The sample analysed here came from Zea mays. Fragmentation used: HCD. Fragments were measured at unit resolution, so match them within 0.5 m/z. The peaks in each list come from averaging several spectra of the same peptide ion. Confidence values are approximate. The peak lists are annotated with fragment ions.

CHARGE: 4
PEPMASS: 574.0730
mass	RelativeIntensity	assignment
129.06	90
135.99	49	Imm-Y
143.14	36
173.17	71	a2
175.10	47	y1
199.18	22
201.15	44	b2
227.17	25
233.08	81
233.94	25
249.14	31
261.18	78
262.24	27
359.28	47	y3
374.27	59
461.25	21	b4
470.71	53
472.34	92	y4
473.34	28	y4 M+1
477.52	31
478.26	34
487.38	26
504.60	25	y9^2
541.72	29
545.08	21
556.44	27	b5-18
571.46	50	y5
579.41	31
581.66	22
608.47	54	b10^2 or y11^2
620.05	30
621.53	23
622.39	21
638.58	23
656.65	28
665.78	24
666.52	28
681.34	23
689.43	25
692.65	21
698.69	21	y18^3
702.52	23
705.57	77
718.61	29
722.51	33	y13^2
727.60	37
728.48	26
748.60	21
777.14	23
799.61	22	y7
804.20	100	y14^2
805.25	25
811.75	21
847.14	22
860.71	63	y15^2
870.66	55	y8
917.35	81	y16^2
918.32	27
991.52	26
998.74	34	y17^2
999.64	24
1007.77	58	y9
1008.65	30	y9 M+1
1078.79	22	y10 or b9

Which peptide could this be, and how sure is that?
VTPYLLYLDHAHADIVLALR (99%)